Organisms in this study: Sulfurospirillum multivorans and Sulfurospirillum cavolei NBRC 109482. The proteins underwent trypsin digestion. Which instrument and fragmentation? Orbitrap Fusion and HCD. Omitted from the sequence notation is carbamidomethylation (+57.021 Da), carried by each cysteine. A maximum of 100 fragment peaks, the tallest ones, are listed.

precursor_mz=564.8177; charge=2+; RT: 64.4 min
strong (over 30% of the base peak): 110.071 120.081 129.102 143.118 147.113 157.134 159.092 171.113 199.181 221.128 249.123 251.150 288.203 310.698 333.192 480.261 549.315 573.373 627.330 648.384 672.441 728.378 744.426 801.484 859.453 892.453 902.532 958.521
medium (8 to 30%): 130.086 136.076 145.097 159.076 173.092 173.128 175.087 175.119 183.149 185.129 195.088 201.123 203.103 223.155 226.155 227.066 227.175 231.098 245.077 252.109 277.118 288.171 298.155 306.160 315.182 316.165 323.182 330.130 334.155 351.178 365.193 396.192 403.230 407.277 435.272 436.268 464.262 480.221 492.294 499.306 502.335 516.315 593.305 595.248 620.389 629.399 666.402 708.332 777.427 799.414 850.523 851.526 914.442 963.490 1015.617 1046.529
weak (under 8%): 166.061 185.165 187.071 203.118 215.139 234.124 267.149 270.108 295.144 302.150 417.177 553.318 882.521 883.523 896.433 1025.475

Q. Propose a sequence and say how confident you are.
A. AVVDDLLDIR
Estimated confidence: 0.99

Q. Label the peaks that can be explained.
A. a2 = 143.118, b2 = 171.113, y1 = 175.119, y2 = 288.203, y3 = 403.230, y4 = 516.315, y5 = 629.399, y6 = 744.426, y7 = 859.453, y8 = 958.521
Another precursor seems to contribute: LLTEVATLLR, charge 2, m/z 564.85; its peaks: b2 = 227.175, y4 = 502.335, y5 = 573.373, y6 = 672.441, y7 = 801.484, y8 = 902.532, y9 = 1015.617